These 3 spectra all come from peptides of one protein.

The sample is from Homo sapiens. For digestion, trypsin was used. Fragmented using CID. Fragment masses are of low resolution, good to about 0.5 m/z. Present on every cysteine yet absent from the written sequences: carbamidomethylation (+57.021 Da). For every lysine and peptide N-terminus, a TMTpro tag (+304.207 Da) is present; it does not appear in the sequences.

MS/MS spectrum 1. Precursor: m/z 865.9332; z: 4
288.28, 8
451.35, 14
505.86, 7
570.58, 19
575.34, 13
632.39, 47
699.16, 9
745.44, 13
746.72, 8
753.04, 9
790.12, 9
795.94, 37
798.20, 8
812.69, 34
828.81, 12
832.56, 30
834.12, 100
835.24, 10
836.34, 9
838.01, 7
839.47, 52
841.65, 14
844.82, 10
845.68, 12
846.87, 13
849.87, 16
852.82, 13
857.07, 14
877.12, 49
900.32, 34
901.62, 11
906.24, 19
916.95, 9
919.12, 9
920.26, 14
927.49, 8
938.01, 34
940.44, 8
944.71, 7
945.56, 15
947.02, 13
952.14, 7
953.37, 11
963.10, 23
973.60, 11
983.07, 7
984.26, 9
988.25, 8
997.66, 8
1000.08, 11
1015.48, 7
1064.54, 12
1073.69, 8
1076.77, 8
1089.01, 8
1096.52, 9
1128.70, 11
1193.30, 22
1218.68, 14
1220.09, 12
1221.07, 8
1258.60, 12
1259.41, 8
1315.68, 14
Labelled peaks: [(288.28, "y2"), (575.34, "y5"), (632.39, "y6"), (745.44, "y7"), (832.56, "y8"), (945.56, "y9"), (505.86, "b3^2+"), (570.58, "b4^2+"), (699.16, "b6^2+"), (812.69, "b8^2+"), (920.26, "b10^2+"), (1000.08, "b11^2+"), (1128.70, "b13^2+"), (1193.30, "b14^2+"), (1258.60, "b15^2+"), (927.49, "y9-18"), (1218.68, "b5-18")]
Candidates, best first:
1. SWKEPCQVQSCQEEMISLGDGDIR 0.99

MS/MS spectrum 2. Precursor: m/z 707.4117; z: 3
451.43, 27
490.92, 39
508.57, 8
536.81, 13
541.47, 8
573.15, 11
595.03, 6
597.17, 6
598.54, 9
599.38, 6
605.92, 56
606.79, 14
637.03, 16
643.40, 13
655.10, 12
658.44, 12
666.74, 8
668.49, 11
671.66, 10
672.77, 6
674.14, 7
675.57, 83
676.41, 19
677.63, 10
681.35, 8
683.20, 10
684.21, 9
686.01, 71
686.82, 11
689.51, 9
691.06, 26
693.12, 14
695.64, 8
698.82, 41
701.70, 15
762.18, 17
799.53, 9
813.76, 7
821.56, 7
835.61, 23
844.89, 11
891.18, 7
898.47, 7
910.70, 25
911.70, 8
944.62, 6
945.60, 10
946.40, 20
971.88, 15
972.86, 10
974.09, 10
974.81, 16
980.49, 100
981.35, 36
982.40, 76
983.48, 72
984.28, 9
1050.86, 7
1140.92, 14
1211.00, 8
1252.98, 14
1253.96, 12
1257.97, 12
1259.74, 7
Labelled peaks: [(451.43, "y1"), (598.54, "y2"), (813.76, "y4"), (910.70, "y5"), (1140.92, "y7"), (844.89, "y9^2+"), (980.49, "b3"), (490.92, "b3^2+"), (541.47, "b4^2+"), (1211.00, "b5"), (605.92, "b5^2+"), (762.18, "b8^2+"), (597.17, "b5-18^2+"), (835.61, "b9^2+ or y9-18^2+"), (701.70, "p-18^3+"), (911.70, "y5 M+1"), (981.35, "b3 M+1")]
Candidates, best first:
1. QKDTEPTNFK 0.98

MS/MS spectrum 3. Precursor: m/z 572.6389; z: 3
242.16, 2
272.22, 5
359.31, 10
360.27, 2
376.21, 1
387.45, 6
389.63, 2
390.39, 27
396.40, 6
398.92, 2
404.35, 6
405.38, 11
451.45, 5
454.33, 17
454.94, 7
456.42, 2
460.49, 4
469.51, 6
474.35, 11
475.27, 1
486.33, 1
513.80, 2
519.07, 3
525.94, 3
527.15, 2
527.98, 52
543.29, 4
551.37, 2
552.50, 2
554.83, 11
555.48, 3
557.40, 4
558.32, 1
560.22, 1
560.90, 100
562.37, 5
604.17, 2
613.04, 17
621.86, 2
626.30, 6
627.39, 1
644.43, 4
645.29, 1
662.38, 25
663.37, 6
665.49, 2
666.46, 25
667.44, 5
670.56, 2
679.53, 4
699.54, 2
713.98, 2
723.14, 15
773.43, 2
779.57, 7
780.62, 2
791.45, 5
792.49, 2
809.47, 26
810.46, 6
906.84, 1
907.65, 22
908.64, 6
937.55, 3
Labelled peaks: [(272.22, "y2"), (359.31, "y3"), (474.35, "y4"), (662.38, "y6"), (809.47, "y7"), (405.38, "y7^2+"), (937.55, "y8"), (469.51, "y8^2+"), (525.94, "y9^2+"), (404.35, "b1"), (666.46, "b3"), (779.57, "b4"), (390.39, "b4^2+"), (907.65, "b5"), (454.33, "b5^2+"), (527.98, "b6^2+"), (679.53, "b9^2+"), (723.14, "b10^2+"), (557.40, "y5-18"), (644.43, "y6-18"), (791.45, "y7-18"), (562.37, "b7-18^2+"), (613.04, "b8-18^2+"), (360.27, "y3 M+1"), (475.27, "y4 M+1"), (558.32, "y5-18 M+1"), (645.29, "y6-18 M+1"), (663.37, "y6 M+1"), (667.44, "b3 M+1"), (780.62, "b4 M+1"), (792.49, "y7-18 M+1"), (810.46, "y7 M+1"), (908.64, "b5 M+1")]
Candidates, best first:
1. VFDLQFSTDSPR 0.99

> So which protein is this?
Condensin complex subunit 2 (NCAPH, Q15003).

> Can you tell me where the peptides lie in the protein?
VFDLQFSTDSPR (72-83), QKDTEPTNFK (143-152), SWKEPCQVQSCQEEMISLGDGDIR (392-415).

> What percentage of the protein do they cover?
The protein has 741 residues and they cover 46 of them (6%).